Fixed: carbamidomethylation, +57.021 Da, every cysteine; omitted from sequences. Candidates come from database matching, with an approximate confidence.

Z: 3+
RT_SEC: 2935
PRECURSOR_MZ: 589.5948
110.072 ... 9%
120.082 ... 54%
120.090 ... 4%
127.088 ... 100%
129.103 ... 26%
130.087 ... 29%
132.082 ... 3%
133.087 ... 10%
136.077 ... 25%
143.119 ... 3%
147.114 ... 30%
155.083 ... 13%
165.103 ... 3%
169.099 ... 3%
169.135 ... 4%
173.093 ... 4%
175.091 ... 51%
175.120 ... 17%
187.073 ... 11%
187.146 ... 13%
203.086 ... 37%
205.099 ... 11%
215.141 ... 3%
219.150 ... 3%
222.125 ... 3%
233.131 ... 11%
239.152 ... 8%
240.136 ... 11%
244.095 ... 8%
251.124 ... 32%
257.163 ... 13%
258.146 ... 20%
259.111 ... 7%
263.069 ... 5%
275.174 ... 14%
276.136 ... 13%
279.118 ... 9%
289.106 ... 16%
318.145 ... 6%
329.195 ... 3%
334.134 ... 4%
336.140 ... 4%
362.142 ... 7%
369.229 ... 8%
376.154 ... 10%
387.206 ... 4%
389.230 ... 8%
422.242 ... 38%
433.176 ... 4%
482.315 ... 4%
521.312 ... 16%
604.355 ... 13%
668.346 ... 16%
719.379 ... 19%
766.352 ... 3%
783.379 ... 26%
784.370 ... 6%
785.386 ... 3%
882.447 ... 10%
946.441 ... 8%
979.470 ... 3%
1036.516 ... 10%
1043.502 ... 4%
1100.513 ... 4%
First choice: AMMFGEGPYDM[Oxidation]VFQK - 99%
Modifications: oxidation on M11 | Calculated mass: 1765.7514 Da | Precursor mass error: +6.3 ppm | Intensity explained: 77% | Bonds covered: 10 of 14 | Source protein: Serine/threonine-protein kinase 16 (STK16, O75716) | Location: 227-241 | Protein's organism: Homo sapiens | Neutral mass: 1765.763 Da
Ion assignments: {"imm F": 120.082, "int. GP-CO": 127.088, "y1-H2O": 129.103, "y1-NH3": 130.087, "imm Y": 136.077, "y1": 147.114, "int. GP": 155.083, "a2": 175.091, "int. GE": 187.073, "b2": 203.086, "int. FG": 205.099, "int. GEG": 244.095, "int. MF-CO": 251.124, "y2-H2O": 257.163, "y2-NH3": 258.146, "y2": 275.174, "int. FQ": 276.136, "int. MF": 279.118, "int. GPY": 318.145, "int. MFG": 336.140, "int. DM[Oxidation]V": 362.142, "int. PYD": 376.154, "y3": 422.242, "int. GPYD": 433.176, "y4": 521.312, "y5": 668.346, "y6-CH4SO": 719.379, "y6-NH3": 766.352, "y6": 783.379, "y7-CH4SO": 882.447, "y7": 946.441, "y9-CH4SO": 1036.516, "y8": 1043.502, "y9": 1100.513}

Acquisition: This one is from Homo sapiens. How were the ions fragmented? By HCD.